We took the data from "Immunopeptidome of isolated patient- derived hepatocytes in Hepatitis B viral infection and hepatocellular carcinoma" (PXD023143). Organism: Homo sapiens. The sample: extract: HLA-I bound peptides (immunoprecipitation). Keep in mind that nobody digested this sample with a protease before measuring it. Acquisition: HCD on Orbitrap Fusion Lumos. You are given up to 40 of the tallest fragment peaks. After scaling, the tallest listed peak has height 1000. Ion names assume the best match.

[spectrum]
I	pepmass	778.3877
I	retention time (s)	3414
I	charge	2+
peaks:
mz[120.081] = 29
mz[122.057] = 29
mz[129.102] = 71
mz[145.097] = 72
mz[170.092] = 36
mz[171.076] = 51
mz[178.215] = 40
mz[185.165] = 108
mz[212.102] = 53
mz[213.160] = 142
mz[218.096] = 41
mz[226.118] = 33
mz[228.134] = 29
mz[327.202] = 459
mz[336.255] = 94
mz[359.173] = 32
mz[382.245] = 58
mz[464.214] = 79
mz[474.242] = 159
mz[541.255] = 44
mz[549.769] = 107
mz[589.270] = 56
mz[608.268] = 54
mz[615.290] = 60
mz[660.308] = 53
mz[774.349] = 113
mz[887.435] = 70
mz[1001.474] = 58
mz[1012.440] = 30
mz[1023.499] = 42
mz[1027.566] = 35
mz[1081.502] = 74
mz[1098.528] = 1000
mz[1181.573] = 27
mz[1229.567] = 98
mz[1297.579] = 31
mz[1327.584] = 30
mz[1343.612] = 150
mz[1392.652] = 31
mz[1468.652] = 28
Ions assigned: 185.165 (a2), 212.102 (internal-PN), 213.160 (b2), 228.134 (internal-LN), 327.202 (b3), 359.173 (internal-LNM), 474.242 (y4), 541.255 (y10-17^2), 549.769 (y10^2), 589.270 (y5), 615.290 (y11^2), 660.308 (y6), 774.349 (y7), 887.435 (y8), 1001.474 (y9), 1081.502 (y10-17), 1098.528 (y10), 1229.567 (y11), 1343.612 (y12)
Peptide call: VLNMPNLNADQRNG [secure, 99%]
Chemical formula: C63H106N22O22S
Precursor error: +2.3 ppm
Intensity explained: 75%
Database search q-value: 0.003
Taxon: Staphylococcus aureus
Stretches of unproven order: V1-L2, Q11-G14